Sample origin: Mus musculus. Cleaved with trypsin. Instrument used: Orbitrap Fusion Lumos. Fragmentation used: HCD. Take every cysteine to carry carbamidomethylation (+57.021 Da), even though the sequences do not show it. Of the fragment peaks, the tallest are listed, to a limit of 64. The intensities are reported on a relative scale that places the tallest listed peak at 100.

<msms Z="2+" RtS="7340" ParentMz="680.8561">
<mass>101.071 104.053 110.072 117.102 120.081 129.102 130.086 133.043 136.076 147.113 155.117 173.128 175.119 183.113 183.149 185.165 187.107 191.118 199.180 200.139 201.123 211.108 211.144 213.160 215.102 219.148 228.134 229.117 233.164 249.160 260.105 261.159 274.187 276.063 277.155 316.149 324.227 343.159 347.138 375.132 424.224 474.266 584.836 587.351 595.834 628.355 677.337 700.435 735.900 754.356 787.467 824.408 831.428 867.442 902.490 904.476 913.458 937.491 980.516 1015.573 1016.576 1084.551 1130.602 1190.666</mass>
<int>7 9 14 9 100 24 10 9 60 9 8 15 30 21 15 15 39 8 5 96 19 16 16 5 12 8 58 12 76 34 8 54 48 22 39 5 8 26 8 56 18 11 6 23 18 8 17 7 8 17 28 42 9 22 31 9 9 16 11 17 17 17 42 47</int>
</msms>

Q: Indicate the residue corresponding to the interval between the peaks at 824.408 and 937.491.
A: Difference 113.083, in line with leucine or isoleucine (L/I) (residue mass 113.084).

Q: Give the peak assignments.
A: 104.053: imm M, 120.081: imm F, 136.076: imm Y, 175.119: y1+, 249.160: a2+, 277.155: b2+, 424.224: b3+, 677.337: y6+, 824.408: y7+, 937.491: y8+, 1084.551: y9+

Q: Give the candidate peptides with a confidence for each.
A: YLFIFSVANMR [near certain, 99%]
Probable second peptide in the scan: NLDLDSIIAEVR, 2+, precursor 679.37. Ions: 228.134: b2+, 274.187: y2+, 343.159: b3+, 474.266: y4+, 587.351: y5+, 700.435: y6+, 787.467: y7+, 902.490: y8+, 1015.573: y9+, 1130.602: y10+